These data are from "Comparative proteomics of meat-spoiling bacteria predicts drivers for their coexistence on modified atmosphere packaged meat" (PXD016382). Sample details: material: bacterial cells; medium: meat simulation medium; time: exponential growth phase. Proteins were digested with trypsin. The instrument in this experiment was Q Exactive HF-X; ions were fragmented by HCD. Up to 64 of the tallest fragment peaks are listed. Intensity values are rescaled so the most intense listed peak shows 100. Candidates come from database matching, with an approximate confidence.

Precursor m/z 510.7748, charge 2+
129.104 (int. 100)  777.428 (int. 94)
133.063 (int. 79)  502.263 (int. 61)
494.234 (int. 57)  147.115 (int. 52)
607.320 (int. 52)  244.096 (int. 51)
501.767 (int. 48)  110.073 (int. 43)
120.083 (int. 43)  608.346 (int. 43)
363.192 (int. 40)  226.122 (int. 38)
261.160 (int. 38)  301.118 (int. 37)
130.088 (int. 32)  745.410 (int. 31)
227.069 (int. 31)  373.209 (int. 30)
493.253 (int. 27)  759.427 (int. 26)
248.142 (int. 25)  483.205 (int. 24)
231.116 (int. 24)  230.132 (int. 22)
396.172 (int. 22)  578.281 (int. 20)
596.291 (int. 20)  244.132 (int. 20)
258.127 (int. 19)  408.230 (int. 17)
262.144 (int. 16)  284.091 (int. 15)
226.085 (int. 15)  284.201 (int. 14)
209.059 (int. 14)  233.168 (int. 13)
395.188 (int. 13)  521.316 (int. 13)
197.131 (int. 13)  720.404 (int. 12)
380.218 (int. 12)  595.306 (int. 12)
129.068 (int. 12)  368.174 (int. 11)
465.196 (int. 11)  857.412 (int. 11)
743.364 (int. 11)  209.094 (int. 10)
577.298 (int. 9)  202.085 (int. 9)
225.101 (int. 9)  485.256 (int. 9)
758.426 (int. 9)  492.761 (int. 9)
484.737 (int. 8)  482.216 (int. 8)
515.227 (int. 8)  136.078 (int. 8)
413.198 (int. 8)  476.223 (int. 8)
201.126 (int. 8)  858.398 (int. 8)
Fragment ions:
y1+ +K: 147.115
y2+ +N: 261.160
y3+ +F: 408.230
y4+ +L: 521.316
y5+ +S: 608.346
y6+ +H: 745.410
y6++: 373.209
b3+ +QFH: 413.198
y1-H2O+: 129.104
y1-NH3+: 130.088
y2-NH3+: 244.132
b2-H2O+: 258.127
b3-H2O+: 395.188
b3-NH3+: 396.172
b4-H2O+: 482.216
b4-NH3+: 483.205
b5-H2O+: 595.306
b5-NH3+: 596.291
b6-NH3+: 743.364
b7-NH3+: 857.412
a2+: 248.142
precursor-H2O++: 501.767
precursor-NH3++: 502.263
internal FHSL: 485.256
Imm-H: 110.073
Imm-F: 120.083
Possible sequences:
- QFHSLFNK (confidence 99%)
Mods: none | Formula: C48H69N13O12 | Theoretical neutral mass: 1019.5189 Da | Matched intensity: 47% | Bonds covered: 6 of 7 | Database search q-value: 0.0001 | Source protein: Small ribosomal subunit protein uS4 (rpsD, A0AB35G0T1) | Protein positions: 67-74 | Observed mass: 1019.535 Da | Stretches of unproven order: Q1-F2
Probable co-eluting peptide: DQGLIMTDK (2+, m/z 510.76): b2+ 244.096, y2+ 262.144, b3+ 301.118, y3+ 363.192, y4+ 494.234, y5+ 607.320, y6+ 720.404, y7+ 777.428